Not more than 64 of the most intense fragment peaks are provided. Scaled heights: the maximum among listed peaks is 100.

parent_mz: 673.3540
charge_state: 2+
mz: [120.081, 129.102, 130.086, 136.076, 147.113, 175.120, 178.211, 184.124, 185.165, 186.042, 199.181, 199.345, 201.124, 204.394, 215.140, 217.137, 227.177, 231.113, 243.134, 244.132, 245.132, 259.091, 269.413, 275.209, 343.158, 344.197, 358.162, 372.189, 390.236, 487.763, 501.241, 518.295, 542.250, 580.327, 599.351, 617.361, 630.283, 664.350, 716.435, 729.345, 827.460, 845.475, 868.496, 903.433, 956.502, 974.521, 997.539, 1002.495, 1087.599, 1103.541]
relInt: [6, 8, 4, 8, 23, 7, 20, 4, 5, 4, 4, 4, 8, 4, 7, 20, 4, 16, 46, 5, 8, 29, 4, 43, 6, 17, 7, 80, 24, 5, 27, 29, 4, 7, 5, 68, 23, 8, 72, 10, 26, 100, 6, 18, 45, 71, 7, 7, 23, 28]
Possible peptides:
- (pyro)-QFLEEVVQDKK	99%
Mods: cyclisation to pyroglutamate on the N-terminus
Formula: C61H96N14O20
Theoretical neutral mass: 1344.6925 Da
Explained intensity: 79%
Bond coverage: 9 of 10
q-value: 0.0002
Species: Trichoplusia ni
Stretches of unproven order: Q1-F2
Labelled peaks: 120.08 (imm. F), 129.10 (y1-H2O), 130.09 (y1-NH3), 147.11 (y1), 215.14 (LE-CO internal), 231.11 (a2), 243.13 (LE internal), 244.13 (DK internal), 275.21 (y2), 344.20 (a3), 358.16 (EEV internal), 372.19 (b3), 390.24 (y3), 487.76 (y8^2), 501.24 (b4), 518.30 (y4), 599.35 (y5-H2O), 617.36 (y5), 630.28 (b5), 664.35 (p-H2O^2), 716.44 (y6), 729.35 (b6), 827.46 (y7-H2O), 845.48 (y7), 956.50 (y8-H2O), 974.52 (y8), 1087.60 (y9)

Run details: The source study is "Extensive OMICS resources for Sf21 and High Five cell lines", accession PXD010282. The study's record names Spodoptera frugiperda and Trichoplusia ni. Protease used: trypsin. Peaks come from MaxQuant's processed lists, in which most multiply charged fragments are given as 1+.